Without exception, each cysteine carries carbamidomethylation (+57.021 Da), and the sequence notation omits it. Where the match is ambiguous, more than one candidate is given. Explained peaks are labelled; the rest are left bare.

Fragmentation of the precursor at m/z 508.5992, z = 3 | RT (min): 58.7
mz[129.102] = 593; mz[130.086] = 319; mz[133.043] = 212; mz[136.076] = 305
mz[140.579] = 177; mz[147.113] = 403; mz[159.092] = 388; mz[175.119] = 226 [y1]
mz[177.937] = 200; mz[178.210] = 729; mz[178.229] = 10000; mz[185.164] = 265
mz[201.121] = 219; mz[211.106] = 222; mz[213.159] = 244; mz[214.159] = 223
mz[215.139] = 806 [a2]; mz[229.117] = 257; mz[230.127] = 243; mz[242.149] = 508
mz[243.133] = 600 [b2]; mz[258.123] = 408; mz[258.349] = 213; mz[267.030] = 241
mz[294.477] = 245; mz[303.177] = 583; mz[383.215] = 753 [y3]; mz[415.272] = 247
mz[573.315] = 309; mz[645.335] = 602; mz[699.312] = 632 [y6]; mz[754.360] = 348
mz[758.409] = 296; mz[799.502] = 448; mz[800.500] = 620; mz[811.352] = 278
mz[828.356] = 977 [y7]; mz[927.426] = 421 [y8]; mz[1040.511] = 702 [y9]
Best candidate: LELQLVENSDHAR, 99%
PTMs: none
Molecular formula: C64H106N20O23
Theoretical neutral mass: 1522.7740 Da
Explained intensity: 20%
Bond coverage: 7 of 12
Observed mass: 1522.776 Da
Peptide ends: one end was not made by the enzyme
Stretches of unproven order: L1-E2, L3-Q4, N8-D10, H11-A12

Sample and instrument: The analysed material came from Arabidopsis thaliana. Recorded for this sample: strain: Col-0; method: IP-MS, 140 min gradient, Orbitrap. Peptides were generated by digestion with trypsin. Fragmentation: HCD.